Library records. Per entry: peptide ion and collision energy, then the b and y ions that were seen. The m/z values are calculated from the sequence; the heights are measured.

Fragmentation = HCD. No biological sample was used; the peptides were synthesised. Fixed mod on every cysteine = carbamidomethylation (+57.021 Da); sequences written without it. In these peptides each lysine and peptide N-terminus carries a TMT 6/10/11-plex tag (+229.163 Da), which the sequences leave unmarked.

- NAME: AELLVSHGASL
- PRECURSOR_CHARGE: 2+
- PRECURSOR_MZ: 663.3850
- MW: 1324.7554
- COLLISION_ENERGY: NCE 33
ProductMz	Relative	Ion
110.0706	38	H immonium
219.1339	7	y2
301.2073	2	b1
347.1925	1	y4
430.2499	6	b2
484.2514	16	y5
490.2923	24	b7²⁺
518.8030	100	b8²⁺
543.3340	13	b3
554.3217	58	b9²⁺
571.2834	9	y6
597.8376	30	b10²⁺
656.4180	33	b4
670.3519	2	y7
755.4865	34	b5
842.5185	42	b6
979.5774	1	b7

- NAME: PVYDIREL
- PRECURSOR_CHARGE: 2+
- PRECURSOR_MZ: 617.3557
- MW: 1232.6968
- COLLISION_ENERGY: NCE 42
ProductMz	Relative	Ion
132.1019	4	y1
261.1445	1	y2
327.2230	2	b1
417.2456	53	y3
426.2914	22	b2
487.2870	4	b6²⁺
530.3297	100	y4
589.3547	11	b3
645.3566	2	y5
704.3817	73	b4
808.4199	3	y6
817.4657	5	b5
907.4883	2	y7

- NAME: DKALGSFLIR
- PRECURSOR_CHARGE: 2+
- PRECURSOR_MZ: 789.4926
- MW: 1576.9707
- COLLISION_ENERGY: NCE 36
ProductMz	Relative	Ion
175.1190	85	y1
288.2030	7	y2
345.1971	21	b1
401.2871	5	y3
472.3025	5	b5²⁺
515.8185	23	b6²⁺
548.3555	4	y4
589.3527	55	b7²⁺
617.3976	100	y9²⁺
635.3875	3	y5
645.8947	69	b8²⁺
692.4090	12	y6
702.4550	35	b2
773.4922	12	b3
805.4930	8	y7
876.5302	15	y8
886.5762	11	b4
943.5977	6	b5
1030.6298	10	b6
1177.6981	19	b7
1233.7881	24	y9
1290.7822	22	b8
1403.8662	30	b9

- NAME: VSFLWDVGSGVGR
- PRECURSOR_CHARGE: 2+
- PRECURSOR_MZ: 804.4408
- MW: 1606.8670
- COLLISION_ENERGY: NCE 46
ProductMz	Relative	Ion
175.1190	50	y1
232.1404	14	y2
329.2386	59	b1
331.2088	6	y3
388.2303	12	y4
416.2707	73	b2
475.2623	9	y5
532.2838	18	y6
563.3391	63	b3
631.3522	100	y7
676.4232	44	b4
746.3792	8	y8
862.5024	4	b5
932.4584	6	y9
977.5294	29	b6
1045.5425	4	y10
1076.5978	1	b7
1133.6193	1	b8
1192.6110	2	y11
1279.6429	5	y12
1433.7626	2	b12

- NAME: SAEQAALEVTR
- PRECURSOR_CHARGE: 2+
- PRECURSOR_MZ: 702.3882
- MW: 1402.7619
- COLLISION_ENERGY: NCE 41
ProductMz	Relative	Ion
175.1190	100	y1
276.1666	20	y2
317.2022	45	b1
375.2350	50	y3
388.2393	30	b2
504.2776	11	y4
517.2819	56	b3
617.3617	22	y5
645.3405	72	b4
716.3776	75	b5
759.4359	27	y7
787.4147	96	b6
887.4945	24	y8
900.4988	25	b7
1016.5371	10	y9
1029.5414	24	b8
1087.5742	15	y10
1128.6099	2	b9

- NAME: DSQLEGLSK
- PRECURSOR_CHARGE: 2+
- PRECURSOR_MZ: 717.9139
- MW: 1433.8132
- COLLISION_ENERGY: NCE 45
ProductMz	Relative	Ion
345.1971	94	b1
376.2757	44	y1
432.2292	57	b2
463.3078	51	y2
560.2878	100	b3
576.3918	10	y3
633.4133	34	y4
673.3718	29	b4
762.4559	15	y5
802.4144	26	b5
859.4359	29	b6
875.5400	8	y6
972.5200	6	b7
1003.5985	1	y7
1059.5520	2	b8
1090.6306	6	y8

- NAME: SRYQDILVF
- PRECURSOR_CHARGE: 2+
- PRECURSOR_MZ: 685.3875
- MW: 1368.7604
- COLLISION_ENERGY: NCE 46
ProductMz	Relative	Ion
166.0863	5	y1
317.2022	1	b1
382.7163	7	b4²⁺
440.2297	100	b5²⁺
473.3033	3	b2
496.7718	5	b6²⁺
553.3138	1	b7²⁺
636.3667	7	b3
764.4252	4	b4
879.4522	42	b5
992.5363	4	b6

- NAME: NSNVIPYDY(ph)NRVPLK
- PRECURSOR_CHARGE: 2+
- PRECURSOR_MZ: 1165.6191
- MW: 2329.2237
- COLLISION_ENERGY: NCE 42
ProductMz	Relative	Ion
344.2131	27	b1
376.2757	23	y1
431.2452	21	b2
489.3598	3	y2
545.2881	100	b3
586.4125	49	y3
599.8310	2	y7²⁺
644.3565	61	b4
685.4810	8	y4
757.4406	26	b5
787.4025	2	y10²⁺
823.3823	1	b11²⁺
841.5821	2	y5
955.6250	2	y6
1132.5836	2	b8
1198.6547	4	y7
1573.7977	4	y10

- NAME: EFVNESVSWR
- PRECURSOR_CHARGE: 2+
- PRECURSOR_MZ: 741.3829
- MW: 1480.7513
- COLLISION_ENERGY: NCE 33
ProductMz	Relative	Ion
175.1190	100	y1
359.2128	99	b1
361.1983	19	y2
448.2303	17	y3
506.2812	69	b2
547.2987	12	y4
605.3496	60	b3
634.3307	78	y5
719.3926	54	b4
763.3734	15	y6
848.4351	73	b5
877.4163	54	y7
935.4672	86	b6
976.4847	51	y8
1034.5356	48	b7
1121.5676	58	b8
1123.5531	95	y9
1307.6470	16	b9

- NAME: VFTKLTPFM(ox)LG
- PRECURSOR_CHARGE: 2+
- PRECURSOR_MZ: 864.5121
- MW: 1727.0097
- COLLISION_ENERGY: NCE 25
ProductMz	Relative	Ion
329.2386	25	b1
336.1588	12	y3
476.3070	6	b2
483.2272	2	y4
524.3520	9	b5²⁺
574.8758	59	b6²⁺
577.3547	4	b3
580.2800	66	y5
681.3276	10	y6
696.9364	29	b8²⁺
770.4541	82	b9²⁺
826.9962	100	b10²⁺
934.6126	7	b4
1047.6967	13	b5
1148.7444	53	b6
1151.6696	2	y8
1252.7173	4	y9
1392.8655	3	b8
1399.7856	6	y10

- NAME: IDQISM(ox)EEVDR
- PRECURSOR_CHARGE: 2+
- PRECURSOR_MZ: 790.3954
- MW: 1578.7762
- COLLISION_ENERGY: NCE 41
ProductMz	Relative	Ion
175.1190	100	y1
290.1459	8	y2
343.2543	23	b1
389.2143	21	y3
441.1871	2	y7²⁺
458.2812	86	b2
518.2569	18	y4
586.3398	58	b3
647.2995	11	y5
699.4238	28	b4
786.4559	21	b5

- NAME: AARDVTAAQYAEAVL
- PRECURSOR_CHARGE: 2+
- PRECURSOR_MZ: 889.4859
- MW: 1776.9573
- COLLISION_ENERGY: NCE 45
ProductMz	Relative	Ion
132.1019	2	y1
231.1703	6	y2
301.2073	13	b1
372.2444	8	b2
457.7665	24	b7²⁺
493.2850	36	b8²⁺
528.3455	6	b3
557.3143	100	b9²⁺
638.8460	18	b10²⁺
643.3725	9	b4
674.3646	6	b11²⁺
738.8859	1	b12²⁺
742.4409	1	b5
843.4886	4	b6
914.5257	9	b7
985.5628	21	b8
1113.6213	18	b9
1276.6847	2	b10

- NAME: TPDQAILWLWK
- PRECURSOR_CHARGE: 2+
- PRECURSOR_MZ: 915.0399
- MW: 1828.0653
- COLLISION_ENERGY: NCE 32
ProductMz	Relative	Ion
331.2179	100	b1
376.2757	49	y1
543.2976	75	b3
562.3550	70	y2
671.3562	14	b4
675.4391	47	y3
742.3933	30	b5
749.9346	5	y10²⁺
855.4774	36	b6
861.5184	53	y4
968.5614	46	b7
974.6025	41	y5
1087.6865	15	y6
1154.6407	27	b8
1158.7236	11	y7
1267.7247	24	b9
1286.7822	31	y8
1401.8092	2	y9
1453.8041	7	b10
1498.8619	50	y10